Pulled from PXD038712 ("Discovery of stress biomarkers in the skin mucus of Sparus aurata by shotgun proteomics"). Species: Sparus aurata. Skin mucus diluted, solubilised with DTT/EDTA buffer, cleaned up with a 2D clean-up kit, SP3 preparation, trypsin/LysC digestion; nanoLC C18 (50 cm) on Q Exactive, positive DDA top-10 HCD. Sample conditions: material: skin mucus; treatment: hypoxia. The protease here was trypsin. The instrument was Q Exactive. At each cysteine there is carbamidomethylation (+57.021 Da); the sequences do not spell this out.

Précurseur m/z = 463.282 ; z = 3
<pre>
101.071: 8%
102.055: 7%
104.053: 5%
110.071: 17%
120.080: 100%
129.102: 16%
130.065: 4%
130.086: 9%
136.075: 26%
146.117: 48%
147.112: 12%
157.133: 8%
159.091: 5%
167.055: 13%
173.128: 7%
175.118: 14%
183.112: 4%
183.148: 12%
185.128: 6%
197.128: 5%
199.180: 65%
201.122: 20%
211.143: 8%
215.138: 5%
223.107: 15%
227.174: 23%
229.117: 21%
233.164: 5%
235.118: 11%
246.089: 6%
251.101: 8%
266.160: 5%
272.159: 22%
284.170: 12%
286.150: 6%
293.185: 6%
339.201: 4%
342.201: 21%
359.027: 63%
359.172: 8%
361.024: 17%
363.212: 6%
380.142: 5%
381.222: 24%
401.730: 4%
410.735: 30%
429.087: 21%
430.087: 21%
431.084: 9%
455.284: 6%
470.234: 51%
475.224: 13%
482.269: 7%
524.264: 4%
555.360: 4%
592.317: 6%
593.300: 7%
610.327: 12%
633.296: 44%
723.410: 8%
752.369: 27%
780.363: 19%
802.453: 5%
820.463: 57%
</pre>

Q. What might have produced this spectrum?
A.
  LLLDIPLQTPHK [high, 99%]

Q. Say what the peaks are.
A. 147.112 -> y_1 | 284.170 -> y_2 | 381.222 -> y_3 | 482.269 -> y_4 | 610.327 -> y_5 | 723.410 -> y_6 | 820.463 -> y_7 | 410.735 -> y_7++ | 227.174 -> b_2 | 455.284 -> b_4 | 129.102 -> y_1-H2O | 130.086 -> y_1-NH3 | 266.160 -> y_2-H2O | 363.212 -> y_3-H2O | 592.317 -> y_5-H2O | 593.300 -> y_5-NH3 | 802.453 -> y_7-H2O | 401.730 -> y_7-H2O++ | 199.180 -> a_2 | 339.201 -> int. PLQ | 342.201 -> int. LLD | 101.071 -> imm Q | 110.071 -> imm H

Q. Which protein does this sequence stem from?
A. E3 SUMO-protein ligase RanBP2 (RANBP2, A0A671X3V7), residues 2015 to 2026.